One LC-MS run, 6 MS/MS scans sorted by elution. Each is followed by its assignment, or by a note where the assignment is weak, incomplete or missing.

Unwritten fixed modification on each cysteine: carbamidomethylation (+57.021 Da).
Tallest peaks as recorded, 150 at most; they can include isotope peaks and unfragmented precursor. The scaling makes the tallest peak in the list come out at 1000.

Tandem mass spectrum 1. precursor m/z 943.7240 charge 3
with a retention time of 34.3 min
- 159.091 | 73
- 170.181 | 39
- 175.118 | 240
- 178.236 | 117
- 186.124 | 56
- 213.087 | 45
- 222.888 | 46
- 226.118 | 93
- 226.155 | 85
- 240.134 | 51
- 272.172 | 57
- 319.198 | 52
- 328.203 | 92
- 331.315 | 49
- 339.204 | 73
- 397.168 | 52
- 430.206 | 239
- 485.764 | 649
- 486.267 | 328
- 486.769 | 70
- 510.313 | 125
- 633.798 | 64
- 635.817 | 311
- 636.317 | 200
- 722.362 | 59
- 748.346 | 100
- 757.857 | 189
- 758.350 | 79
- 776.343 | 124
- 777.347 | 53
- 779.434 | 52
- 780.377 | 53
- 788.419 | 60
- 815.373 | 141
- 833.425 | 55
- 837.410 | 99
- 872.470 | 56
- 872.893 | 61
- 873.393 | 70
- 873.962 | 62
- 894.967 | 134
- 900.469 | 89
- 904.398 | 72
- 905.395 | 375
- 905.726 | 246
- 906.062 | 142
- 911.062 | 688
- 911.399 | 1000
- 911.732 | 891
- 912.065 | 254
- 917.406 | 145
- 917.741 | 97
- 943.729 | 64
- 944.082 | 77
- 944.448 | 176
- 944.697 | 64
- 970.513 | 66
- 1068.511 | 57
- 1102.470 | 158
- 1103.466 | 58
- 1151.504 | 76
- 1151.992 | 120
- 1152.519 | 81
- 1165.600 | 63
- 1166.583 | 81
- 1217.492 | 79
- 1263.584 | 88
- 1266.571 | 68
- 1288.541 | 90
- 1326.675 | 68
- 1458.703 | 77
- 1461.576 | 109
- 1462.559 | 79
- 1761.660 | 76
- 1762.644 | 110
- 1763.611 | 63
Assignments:
- 159.091: imm(W)
- 175.118: y1
- 226.118: int. QP
- 328.203: y5^2
- 430.206: b4
- 485.764: y7^2
- 486.267: y7^2+i
- 486.769: y7^2+2i
- 510.313: y4-NH3
- 635.817: y10^2
- 636.317: y10^2+i
- 748.346: a7
- 757.857: y12^2
- 776.343: b7
- 777.347: b7+i
- 815.373: y13^2
- 872.893: y14^2
- 873.393: y14^2+i
- 904.398: b8
- 911.062: parent-H3PO4^3
- 911.399: parent-H3PO4^3+i
- 911.732: parent-H3PO4^3+2i
- 912.065: parent-H3PO4^3+3i
- 943.729: parent^3
- 970.513: y7
- 1068.511: y8-NH3
- 1102.470: b10-H3PO4
- 1103.466: b10-H3PO4+i
- 1151.504: y19-H3PO4^2
- 1217.492: b11-H3PO4
- 1461.576: b13-H3PO4
- 1761.660: b16-H3PO4
Best match: RSADCSVQT[Phospho]DDEDNADWEQPVRR (fairly high)
Modified residues: phosphorylation on T9; Chemical formula: C109H170N37O48PS; Precursor error: +1.6 ppm; Explained intensity: 64%

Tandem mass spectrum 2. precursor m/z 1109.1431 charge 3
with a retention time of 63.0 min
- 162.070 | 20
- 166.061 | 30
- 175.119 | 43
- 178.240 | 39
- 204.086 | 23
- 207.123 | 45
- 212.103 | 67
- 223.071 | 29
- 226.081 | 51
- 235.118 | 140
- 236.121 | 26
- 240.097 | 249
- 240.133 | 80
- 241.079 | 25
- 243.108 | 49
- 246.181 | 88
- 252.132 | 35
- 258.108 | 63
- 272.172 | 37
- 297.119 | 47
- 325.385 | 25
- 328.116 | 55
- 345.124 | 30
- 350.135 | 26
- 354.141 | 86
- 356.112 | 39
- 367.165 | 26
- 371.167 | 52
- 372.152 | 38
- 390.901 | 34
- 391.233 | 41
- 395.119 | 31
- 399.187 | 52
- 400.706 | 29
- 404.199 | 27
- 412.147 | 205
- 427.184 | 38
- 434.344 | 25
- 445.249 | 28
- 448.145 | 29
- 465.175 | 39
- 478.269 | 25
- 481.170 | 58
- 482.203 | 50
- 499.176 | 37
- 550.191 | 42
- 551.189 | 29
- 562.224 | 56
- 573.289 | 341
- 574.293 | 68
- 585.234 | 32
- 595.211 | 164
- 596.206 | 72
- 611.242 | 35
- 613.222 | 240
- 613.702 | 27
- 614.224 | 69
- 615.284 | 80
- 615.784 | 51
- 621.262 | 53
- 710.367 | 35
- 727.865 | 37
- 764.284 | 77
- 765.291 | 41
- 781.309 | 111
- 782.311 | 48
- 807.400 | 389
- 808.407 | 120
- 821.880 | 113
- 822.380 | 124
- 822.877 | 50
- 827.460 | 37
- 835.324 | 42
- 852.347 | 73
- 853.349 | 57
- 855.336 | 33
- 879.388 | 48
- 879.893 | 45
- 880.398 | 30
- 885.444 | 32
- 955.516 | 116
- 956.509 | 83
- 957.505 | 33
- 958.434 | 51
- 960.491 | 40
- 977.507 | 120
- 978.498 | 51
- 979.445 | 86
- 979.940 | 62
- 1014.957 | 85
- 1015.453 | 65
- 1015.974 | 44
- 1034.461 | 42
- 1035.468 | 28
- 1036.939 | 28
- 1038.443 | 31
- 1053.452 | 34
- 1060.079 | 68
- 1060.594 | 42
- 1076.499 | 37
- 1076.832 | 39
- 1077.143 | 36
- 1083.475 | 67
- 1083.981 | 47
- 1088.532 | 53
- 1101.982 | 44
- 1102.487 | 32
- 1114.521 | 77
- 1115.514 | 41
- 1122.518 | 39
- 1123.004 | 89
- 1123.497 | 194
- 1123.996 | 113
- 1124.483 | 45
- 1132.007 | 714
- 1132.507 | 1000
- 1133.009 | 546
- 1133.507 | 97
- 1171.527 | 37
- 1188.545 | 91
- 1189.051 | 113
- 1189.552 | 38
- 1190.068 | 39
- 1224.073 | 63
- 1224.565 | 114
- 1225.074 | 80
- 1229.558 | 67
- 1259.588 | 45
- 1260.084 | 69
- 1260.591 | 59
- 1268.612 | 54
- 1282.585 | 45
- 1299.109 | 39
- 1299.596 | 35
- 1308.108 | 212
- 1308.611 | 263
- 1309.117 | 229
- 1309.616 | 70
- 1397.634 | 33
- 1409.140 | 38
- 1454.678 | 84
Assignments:
- 175.119: y1
- 207.123: int. PH-CO
- 212.103: int. NP
- 235.118: int. PH
- 236.121: int. PH+i
- 240.097: b2-H3PO4
- 240.133: int. PAA
- 297.119: b3-H3PO4
- 412.147: b4-H3PO4
- 499.176: b5-H3PO4
- 613.222: b6-H3PO4
- 614.224: b6-H3PO4+i
- 615.284: y9^2
- 615.784: y9^2+i
- 621.262: int. PHAAED
- 781.309: b8-H3PO4
- 782.311: b8-H3PO4+i
- 821.880: y13^2
- 822.380: y13^2+i
- 822.877: y13^2+2i
- 852.347: b9-H3PO4
- 853.349: b9-H3PO4+i
- 879.388: y14^2
- 879.893: y14^2+i
- 880.398: y14^2+2i
- 958.434: y7
- 979.445: y16^2
- 979.940: y16^2+i
- 1014.957: y17^2
- 1015.453: y17^2+i
- 1076.499: parent-H3PO4^3
- 1076.832: parent-H3PO4^3+i
- 1083.475: y18^2
- 1083.981: y18^2+i
- 1114.521: y8
- 1123.004: y19-H2O^2
- 1123.497: y19-NH3^2
- 1123.996: y19-NH3^2+i
- 1132.007: y19^2
- 1132.507: y19^2+i
- 1133.009: y19^2+2i
- 1133.507: y19^2+3i
- 1188.545: y20^2
- 1189.051: y20^2+i
- 1189.552: y20^2+2i
- 1224.073: y21^2
- 1224.565: y21^2+i
- 1225.074: y21^2+2i
- 1229.558: y9
- 1259.588: y22^2
- 1260.084: y22^2+i
- 1260.591: y22^2+2i
- 1299.109: y23-H2O^2
- 1308.108: y23^2
- 1308.611: y23^2+i
- 1309.117: y23^2+2i
- 1309.616: y23^2+3i
Best match: [Acetyl]-S[Phospho]QGDSNPAAIPHAAEDIQGDDRWMSQHNR (fairly high); [Acetyl]-SQGDS[Phospho]NPAAIPHAAEDIQGDDRWMSQHNR (very low)
Modified residues: acetylation on the N-terminus and phosphorylation on S1; Chemical formula: C133H202N45O52PS; Precursor error: +2.1 ppm; Explained intensity: 61%

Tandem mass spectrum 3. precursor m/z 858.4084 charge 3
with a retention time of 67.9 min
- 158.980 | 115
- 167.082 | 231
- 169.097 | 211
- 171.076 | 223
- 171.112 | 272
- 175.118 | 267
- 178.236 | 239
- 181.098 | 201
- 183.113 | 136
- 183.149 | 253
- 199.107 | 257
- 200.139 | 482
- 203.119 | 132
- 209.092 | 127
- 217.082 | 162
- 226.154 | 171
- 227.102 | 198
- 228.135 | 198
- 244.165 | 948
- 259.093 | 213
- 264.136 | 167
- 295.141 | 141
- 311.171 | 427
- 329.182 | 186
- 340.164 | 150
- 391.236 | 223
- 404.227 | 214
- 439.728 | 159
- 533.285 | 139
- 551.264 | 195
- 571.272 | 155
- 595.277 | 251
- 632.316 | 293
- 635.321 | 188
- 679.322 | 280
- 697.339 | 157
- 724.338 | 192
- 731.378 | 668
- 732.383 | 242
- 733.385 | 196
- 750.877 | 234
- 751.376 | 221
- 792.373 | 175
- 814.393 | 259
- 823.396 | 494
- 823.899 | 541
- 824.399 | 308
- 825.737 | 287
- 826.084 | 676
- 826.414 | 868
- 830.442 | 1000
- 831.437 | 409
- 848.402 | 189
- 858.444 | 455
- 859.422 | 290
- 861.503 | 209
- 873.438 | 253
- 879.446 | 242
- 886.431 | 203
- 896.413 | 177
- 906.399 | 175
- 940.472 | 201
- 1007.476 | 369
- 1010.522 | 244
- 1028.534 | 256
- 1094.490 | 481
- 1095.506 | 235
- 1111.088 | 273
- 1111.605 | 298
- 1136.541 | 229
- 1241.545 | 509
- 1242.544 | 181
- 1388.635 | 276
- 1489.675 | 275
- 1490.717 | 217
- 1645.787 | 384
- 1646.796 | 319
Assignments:
- 169.097: b2-NH3
- 226.154: y2-H2O
- 244.165: y2
- 311.171: int. EAK-H2O
- 329.182: int. EAK
- 340.164: y5^2
- 391.236: y3
- 439.728: y7^2
- 551.264: y4
- 679.322: y5
- 724.338: y12-H3PO4^2
- 731.378: b7
- 732.383: b7+i
- 733.385: b7+2i
- 823.396: y14-H3PO4^2
- 823.899: y14-H3PO4^2+i
- 824.399: y14-H3PO4^2+2i
- 825.737: parent-H3PO4^3
- 830.442: b8
- 1010.522: b10-H2O
- 1028.534: b10
- 1136.541: y9
- 1645.787: y14-H3PO4
- 1646.796: y14-H3PO4+i
Best match: KGESVMVVPTLS[Phospho]EEEAKQCFPK (fairly high)
Modified residues: phosphorylation on S12; Chemical formula: C108H178N27O39PS2; Precursor error: +3.1 ppm; Explained intensity: 38%

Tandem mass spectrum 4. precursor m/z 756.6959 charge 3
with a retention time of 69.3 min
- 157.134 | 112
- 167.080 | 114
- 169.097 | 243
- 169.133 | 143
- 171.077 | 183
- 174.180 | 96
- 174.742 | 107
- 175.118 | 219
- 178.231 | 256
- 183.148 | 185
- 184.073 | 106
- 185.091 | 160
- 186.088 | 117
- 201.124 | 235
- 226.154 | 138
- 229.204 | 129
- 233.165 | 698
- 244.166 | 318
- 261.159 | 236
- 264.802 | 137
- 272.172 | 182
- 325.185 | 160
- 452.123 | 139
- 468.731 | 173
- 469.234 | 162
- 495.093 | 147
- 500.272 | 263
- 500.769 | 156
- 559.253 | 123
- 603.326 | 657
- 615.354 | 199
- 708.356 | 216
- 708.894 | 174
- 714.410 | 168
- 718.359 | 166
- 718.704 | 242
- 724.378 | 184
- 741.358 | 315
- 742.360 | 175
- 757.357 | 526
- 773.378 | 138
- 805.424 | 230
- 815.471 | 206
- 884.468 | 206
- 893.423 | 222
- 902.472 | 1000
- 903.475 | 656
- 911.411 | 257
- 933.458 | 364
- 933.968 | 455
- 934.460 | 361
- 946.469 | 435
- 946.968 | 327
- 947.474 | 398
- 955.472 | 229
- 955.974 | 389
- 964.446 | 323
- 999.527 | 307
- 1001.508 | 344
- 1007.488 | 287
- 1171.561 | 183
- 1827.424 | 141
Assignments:
- 175.118: y1
- 233.165: a2
- 261.159: b2
- 272.172: y2
- 500.272: y9^2
- 603.326: y5
- 805.424: y7
- 884.468: y8-H2O
- 902.472: y8
- 903.475: y8+i
- 955.472: y18-H3PO4^2
- 955.974: y18-H3PO4^2+i
- 999.527: y9
- 1001.508: b9
Best match: IFPDRLSGDTS[Phospho]PPTTPSFPR (medium); IFPDRLSGDT[Phospho]SPPTTPSFPR (very low)

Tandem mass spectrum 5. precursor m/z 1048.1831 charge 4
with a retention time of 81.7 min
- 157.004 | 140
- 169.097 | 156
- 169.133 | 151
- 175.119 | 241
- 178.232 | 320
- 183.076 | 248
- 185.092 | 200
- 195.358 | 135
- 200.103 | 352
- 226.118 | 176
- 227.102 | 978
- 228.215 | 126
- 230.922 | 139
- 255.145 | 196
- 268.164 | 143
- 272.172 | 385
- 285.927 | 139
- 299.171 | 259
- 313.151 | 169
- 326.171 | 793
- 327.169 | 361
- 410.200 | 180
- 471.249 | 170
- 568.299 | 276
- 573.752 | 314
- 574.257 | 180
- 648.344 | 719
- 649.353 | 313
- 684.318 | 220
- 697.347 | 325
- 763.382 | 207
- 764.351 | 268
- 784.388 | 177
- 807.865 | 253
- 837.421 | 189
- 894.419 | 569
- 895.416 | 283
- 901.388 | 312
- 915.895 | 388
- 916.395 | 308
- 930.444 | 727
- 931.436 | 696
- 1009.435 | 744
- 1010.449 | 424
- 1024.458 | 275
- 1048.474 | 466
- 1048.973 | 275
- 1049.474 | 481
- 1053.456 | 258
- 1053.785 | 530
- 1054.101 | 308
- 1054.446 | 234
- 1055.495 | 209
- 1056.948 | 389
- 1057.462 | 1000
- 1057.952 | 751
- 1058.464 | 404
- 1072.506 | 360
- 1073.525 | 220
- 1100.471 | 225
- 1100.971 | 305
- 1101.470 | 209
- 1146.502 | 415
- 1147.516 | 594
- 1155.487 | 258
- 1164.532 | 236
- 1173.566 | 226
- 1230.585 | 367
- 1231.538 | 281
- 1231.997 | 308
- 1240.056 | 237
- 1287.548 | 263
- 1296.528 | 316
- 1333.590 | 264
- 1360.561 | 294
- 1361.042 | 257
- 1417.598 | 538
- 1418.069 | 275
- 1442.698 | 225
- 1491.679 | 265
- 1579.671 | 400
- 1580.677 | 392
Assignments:
- 175.119: y1
- 183.076: b2-NH3
- 200.103: b2
- 255.145: y2-NH3
- 272.172: y2
- 326.171: int. PEV
- 568.299: int. PEVLE
- 573.752: y9^2
- 574.257: y9^2+i
- 648.344: y5
- 649.353: y5+i
- 763.382: y6
- 894.419: y7
- 895.416: y7+i
- 1009.435: y8
- 1056.948: y19^2
- 1100.471: y20^2
- 1100.971: y20^2+i
- 1101.470: y20^2+2i
- 1146.502: y9
Best match: AQSAS[Phospho]VES[Phospho]IPEVLEECTSPADHSDSASVHDMDYVNPR (very low); AQS[Phospho]ASVES[Phospho]IPEVLEECTSPADHSDSASVHDMDYVNPR (very low); AQS[Phospho]AS[Phospho]VESIPEVLEECTSPADHSDSASVHDMDYVNPR (very low); AQSAS[Phospho]VESIPEVLEECT[Phospho]SPADHSDSASVHDMDYVNPR (very low)

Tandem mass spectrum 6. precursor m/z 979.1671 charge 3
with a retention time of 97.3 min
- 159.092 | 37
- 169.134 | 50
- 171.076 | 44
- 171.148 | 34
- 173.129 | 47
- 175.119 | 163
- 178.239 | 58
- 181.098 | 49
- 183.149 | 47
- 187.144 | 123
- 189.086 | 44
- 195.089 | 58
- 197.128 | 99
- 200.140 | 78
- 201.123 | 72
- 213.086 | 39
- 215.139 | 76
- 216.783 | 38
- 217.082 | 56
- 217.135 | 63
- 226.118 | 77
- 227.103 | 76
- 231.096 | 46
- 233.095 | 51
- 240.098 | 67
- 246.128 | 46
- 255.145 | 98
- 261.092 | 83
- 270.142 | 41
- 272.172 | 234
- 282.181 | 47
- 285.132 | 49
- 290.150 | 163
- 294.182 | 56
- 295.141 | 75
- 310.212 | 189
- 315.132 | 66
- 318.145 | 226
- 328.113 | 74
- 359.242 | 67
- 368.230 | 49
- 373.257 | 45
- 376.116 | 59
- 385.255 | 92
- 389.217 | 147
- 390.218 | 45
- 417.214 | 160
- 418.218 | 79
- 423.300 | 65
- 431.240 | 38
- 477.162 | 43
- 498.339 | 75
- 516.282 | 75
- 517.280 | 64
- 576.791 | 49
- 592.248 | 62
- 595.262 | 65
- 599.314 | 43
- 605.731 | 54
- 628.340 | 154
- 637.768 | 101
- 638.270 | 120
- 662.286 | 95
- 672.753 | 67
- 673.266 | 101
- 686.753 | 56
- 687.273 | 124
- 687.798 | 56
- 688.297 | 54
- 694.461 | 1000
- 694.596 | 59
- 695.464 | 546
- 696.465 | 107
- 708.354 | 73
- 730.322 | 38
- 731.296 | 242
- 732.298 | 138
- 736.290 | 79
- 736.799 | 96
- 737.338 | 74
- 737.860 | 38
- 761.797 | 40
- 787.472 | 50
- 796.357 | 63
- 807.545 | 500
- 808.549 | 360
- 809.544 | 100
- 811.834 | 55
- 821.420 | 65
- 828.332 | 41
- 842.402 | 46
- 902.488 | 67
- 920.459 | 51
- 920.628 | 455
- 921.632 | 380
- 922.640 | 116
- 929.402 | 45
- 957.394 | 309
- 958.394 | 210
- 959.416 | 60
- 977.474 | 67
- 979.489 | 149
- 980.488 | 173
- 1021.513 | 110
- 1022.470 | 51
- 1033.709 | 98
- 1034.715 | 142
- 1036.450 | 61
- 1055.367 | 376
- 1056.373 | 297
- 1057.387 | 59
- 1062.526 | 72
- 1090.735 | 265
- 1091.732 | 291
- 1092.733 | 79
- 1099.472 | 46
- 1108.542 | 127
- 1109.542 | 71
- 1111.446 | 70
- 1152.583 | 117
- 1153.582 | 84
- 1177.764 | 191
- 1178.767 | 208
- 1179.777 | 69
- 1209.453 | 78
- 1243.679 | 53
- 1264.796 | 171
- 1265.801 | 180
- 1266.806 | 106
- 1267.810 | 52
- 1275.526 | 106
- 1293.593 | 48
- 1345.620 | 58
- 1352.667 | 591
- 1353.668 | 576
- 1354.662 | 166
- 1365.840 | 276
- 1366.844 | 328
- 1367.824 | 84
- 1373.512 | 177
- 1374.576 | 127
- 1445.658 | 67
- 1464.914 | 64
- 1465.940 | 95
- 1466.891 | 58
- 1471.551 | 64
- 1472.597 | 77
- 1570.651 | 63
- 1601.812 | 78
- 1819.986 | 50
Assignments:
- 169.134: int. PV-CO
- 171.076: int. TS-H2O
- 173.129: int. VT-CO
- 175.119: y1
- 189.086: int. TS
- 197.128: int. PV
- 201.123: int. VT
- 217.082: int. SE
- 227.103: int. PE
- 255.145: y2-NH3
- 272.172: y2
- 310.212: int. LPV
- 318.145: int. PGY
- 368.230: y3-NH3
- 385.255: y3
- 417.214: int. PGYV
- 418.218: int. PGYV+i
- 498.339: y4
- 516.282: int. PGYVV
- 637.768: b12-H3PO4^2
- 638.270: b12-H3PO4^2+i
- 686.753: b12^2
- 694.461: y6
- 695.464: y6+i
- 696.465: y6+2i
- 731.296: b7-H3PO4
- 732.298: b7-H3PO4+i
- 736.290: b13^2
- 807.545: y7
- 808.549: y7+i
- 920.628: y8
- 921.632: y8+i
- 922.640: y8+2i
- 957.394: b9-H3PO4
- 958.394: b9-H3PO4+i
- 1033.709: y9
- 1055.367: b9
- 1056.373: b9+i
- 1090.735: y10
- 1091.732: y10+i
- 1092.733: y10+2i
- 1177.764: y11
- 1178.767: y11+i
- 1179.777: y11+2i
- 1264.796: y12
- 1265.801: y12+i
- 1266.806: y12+2i
- 1267.810: y12+3i
- 1365.840: y13
- 1366.844: y13+i
- 1464.914: y14
- 1570.651: b14
Best match: SDSRSES[Phospho]PEPGYVVTSSGLLLPVLLPR (low); SDSRS[Phospho]ESPEPGYVVTSSGLLLPVLLPR (very low); SDS[Phospho]RSESPEPGYVVTSSGLLLPVLLPR (very low); S[Phospho]DSRSESPEPGYVVTSSGLLLPVLLPR (very low)

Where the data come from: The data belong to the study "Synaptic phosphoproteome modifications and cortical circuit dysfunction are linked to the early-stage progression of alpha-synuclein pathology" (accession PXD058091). The material is from Mus musculus. The sample: strain: C57; material: sensorimotor cortex homogenate; treatment: alpha-synuclein preformed fibrils; time: 3 months post-injection; extract: phosphopeptide enrichment (PolyMAC). Proteins were cut into peptides with trypsin. MS2 spectra: HCD, acquired on Orbitrap Fusion Lumos.